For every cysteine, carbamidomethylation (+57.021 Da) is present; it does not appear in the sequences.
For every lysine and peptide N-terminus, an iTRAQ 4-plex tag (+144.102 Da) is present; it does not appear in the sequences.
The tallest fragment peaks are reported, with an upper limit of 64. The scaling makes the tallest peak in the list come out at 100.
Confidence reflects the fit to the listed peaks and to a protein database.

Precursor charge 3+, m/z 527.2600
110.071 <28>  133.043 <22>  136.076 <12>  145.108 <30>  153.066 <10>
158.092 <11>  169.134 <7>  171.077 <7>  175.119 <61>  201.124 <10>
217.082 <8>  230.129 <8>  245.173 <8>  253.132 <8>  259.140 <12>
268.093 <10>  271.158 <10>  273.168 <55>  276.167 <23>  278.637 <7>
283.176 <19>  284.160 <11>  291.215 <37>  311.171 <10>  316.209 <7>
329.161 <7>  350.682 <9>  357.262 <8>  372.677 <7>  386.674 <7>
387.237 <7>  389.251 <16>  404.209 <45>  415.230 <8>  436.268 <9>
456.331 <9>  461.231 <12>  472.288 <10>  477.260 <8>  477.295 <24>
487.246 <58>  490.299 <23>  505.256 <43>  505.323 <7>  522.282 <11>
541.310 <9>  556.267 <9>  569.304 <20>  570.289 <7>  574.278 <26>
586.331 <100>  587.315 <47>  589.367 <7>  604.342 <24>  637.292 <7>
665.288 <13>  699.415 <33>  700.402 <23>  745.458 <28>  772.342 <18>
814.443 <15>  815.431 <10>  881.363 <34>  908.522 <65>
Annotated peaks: nothing assigned
Leading candidate: unassigned

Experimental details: The sample comes from Mus musculus. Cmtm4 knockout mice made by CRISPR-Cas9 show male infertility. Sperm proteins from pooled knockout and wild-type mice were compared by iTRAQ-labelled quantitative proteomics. Cleaved with trypsin. Instrument for these spectra: Q Exactive.